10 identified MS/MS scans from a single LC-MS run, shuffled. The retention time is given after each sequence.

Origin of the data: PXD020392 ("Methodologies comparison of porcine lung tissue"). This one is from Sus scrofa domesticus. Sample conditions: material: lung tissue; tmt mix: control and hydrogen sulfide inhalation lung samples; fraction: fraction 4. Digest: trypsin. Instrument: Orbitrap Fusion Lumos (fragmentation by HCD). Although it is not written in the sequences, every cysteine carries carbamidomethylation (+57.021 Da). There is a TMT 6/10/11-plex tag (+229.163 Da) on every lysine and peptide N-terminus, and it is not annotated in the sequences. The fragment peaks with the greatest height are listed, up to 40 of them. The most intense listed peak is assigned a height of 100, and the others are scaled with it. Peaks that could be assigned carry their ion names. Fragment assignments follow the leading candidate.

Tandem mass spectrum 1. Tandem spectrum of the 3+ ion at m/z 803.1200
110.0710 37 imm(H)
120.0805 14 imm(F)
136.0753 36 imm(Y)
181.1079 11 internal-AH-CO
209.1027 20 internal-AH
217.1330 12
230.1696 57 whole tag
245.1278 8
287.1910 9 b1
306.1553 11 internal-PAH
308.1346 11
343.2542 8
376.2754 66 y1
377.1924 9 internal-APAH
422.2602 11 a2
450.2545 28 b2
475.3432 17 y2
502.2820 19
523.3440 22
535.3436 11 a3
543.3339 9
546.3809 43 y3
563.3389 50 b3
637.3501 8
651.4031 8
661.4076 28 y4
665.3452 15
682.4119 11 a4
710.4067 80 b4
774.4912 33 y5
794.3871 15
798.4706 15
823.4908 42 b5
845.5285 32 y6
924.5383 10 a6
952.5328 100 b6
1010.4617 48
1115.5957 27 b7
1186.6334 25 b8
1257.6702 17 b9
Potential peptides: {"GYIFLEYAAPAHALDAVK": 0.99}
Likely co-fragmented peptide: SANYETDPFVQEFQFK, charge 3, m/z 803.41; its peaks: b3 502.28, y2 523.34, y3 651.40, b4 665.35, b5 794.39, y4 798.47, b7 1010.46
Eluted at 151.4 min

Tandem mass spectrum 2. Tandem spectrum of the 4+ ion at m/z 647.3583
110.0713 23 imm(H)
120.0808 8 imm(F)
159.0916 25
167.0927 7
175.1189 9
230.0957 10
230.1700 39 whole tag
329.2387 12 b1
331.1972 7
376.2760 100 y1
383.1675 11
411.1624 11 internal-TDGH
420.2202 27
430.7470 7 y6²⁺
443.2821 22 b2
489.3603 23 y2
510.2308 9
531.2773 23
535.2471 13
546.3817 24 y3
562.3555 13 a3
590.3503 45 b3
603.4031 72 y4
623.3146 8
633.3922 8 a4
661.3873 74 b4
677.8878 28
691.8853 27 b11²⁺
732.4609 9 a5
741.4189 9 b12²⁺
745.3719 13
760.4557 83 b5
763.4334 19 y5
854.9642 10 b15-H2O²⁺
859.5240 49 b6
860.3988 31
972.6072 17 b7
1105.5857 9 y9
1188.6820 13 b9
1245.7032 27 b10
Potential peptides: {"VNFAVVITDGHVTGSPCGGIK": 0.99}
Eluted at 133.3 min

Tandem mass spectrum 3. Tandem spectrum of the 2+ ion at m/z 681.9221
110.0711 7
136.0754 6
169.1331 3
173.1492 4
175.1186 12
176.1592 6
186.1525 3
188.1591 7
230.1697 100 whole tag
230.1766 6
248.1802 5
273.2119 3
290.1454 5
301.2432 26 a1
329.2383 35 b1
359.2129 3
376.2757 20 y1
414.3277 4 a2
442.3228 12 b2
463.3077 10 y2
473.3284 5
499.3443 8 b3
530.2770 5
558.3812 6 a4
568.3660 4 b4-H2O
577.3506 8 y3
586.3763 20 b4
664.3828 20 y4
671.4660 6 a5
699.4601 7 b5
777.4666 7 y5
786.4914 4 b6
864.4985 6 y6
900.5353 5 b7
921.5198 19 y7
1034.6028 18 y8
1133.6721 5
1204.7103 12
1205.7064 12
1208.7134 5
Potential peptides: {"VIGSISNSK": 0.99}
Eluted at 87.7 min

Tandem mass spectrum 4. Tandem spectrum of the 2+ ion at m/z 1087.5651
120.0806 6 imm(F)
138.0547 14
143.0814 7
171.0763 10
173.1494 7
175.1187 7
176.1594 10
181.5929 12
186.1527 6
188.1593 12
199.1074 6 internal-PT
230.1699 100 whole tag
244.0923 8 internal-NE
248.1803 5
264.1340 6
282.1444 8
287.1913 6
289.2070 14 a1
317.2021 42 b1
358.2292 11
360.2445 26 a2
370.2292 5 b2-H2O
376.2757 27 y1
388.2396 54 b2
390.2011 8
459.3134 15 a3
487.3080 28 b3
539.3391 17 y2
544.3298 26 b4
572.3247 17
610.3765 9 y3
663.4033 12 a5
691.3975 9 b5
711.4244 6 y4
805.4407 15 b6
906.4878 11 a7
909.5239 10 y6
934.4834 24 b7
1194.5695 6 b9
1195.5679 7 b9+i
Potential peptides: {"SAVGFNEMEAPTTAYK": 0.99}
Eluted at 121.0 min

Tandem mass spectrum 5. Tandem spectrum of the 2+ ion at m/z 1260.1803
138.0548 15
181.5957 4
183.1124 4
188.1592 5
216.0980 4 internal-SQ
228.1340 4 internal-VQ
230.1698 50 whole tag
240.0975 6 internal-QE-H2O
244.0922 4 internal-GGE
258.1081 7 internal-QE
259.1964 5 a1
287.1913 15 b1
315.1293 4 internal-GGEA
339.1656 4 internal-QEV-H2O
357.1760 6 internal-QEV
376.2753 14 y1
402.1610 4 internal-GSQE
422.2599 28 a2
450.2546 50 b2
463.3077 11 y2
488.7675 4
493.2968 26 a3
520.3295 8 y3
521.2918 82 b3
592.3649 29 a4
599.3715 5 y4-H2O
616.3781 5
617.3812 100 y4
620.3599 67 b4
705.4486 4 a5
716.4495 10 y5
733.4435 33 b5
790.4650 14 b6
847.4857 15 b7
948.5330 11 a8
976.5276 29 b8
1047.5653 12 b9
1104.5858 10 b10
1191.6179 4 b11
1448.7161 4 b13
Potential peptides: {"GYAVLGGEAGSQEVQQVPGSK": 0.99}
Eluted at 116.1 min

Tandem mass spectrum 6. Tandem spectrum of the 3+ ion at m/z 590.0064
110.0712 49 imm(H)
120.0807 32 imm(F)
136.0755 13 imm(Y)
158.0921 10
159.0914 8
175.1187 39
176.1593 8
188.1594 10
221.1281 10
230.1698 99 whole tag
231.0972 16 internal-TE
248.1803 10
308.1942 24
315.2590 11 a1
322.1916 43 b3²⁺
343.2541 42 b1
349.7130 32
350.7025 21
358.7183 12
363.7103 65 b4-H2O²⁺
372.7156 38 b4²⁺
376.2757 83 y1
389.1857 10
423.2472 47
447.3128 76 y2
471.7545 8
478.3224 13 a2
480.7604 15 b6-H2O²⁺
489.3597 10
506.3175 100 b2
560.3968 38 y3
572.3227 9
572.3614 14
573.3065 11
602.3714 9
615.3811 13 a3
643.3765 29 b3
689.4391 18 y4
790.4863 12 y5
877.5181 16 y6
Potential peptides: {"LYHTFSTEIAK": 0.99}
Eluted at 111.0 min

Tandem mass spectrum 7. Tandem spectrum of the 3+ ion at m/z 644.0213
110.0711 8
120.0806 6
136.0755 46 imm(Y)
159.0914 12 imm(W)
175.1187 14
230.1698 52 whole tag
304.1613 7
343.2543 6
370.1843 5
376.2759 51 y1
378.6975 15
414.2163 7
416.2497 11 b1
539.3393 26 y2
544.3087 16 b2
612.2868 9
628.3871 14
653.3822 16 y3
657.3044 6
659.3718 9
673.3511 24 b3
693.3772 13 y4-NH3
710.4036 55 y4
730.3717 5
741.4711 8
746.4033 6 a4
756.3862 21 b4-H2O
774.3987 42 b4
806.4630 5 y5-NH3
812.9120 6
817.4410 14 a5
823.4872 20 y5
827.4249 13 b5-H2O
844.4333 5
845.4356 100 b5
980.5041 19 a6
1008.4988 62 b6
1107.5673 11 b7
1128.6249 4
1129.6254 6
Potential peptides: {"WQETAYVLGNYK": 0.99}
Eluted at 141.6 min

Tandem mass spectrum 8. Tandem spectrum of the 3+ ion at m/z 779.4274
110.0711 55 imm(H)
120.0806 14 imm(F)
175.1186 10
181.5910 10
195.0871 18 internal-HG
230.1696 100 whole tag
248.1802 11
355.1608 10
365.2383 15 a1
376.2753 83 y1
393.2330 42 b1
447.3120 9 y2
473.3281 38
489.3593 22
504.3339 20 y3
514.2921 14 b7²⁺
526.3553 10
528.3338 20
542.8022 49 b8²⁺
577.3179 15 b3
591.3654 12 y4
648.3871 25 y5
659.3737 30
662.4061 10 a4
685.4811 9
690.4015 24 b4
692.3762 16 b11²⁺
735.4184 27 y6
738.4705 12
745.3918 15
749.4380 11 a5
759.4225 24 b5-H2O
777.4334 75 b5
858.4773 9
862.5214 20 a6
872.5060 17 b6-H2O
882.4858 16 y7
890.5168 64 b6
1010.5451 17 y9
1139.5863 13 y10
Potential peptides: {"YPSLSLHGIEGAFSGSGAK": 0.99}
Eluted at 137.7 min

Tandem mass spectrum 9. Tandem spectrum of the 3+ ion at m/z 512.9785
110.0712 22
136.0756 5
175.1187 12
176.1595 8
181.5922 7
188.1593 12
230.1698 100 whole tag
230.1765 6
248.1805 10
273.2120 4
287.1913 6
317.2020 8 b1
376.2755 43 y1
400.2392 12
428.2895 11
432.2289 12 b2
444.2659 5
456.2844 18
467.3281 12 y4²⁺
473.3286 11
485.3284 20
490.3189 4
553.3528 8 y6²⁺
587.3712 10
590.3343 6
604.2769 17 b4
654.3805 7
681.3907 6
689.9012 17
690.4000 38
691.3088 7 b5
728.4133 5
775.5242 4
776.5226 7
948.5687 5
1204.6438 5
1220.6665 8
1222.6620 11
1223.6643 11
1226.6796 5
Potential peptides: {"SDGDSIKK": 0.99}
Eluted at 55.6 min

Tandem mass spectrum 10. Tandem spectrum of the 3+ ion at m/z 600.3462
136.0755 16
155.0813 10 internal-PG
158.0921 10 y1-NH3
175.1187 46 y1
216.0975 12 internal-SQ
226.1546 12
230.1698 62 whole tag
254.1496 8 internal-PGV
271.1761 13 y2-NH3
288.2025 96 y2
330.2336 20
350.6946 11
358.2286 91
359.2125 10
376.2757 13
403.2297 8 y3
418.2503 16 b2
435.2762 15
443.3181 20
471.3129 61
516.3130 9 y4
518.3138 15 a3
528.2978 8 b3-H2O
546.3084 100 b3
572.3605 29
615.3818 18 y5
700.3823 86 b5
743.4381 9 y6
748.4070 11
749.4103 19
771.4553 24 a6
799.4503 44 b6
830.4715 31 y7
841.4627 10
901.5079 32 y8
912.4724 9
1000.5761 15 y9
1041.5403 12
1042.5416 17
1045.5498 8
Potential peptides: {"STQPGVVASQVLDLR": 0.99}
Eluted at 127.4 min